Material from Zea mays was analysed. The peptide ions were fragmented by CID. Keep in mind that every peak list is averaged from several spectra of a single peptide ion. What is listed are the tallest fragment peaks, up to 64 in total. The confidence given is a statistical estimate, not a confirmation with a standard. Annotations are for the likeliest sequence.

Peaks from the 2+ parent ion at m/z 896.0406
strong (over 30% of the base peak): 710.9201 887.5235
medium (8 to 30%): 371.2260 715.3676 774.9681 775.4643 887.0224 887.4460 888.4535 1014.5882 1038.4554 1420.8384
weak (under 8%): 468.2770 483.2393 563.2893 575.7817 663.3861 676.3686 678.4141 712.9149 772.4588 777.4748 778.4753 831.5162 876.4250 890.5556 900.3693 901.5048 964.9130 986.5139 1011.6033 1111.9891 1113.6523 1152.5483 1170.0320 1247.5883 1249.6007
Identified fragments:
y8	772.4588
y9 +E	901.5048
y10 +L	1014.5882
y11 +V	1113.6523
y14 +PPL	1420.8384
y14^2+	710.9201
y15^2+ +K	774.9681
y16^2+ +L	831.5162
b3 +ELK	371.2260
b4 +P	468.2770
b6 +PL	678.4141
b7 +V	777.4748
b8 +L	890.5556
prec-18^2+	887.0224
prec-17^2+	887.5235
y15^2+ iso1	775.4643
Candidate: ELKPPLVLEALAATGLR
Match confidence: secure
Modifications: none
Chemical formula: C82H143N21O23
Monoisotopic mass: 1790.0666 Da
Explained intensity: 66%
Stretches of unproven order: P5-L6, A10-R17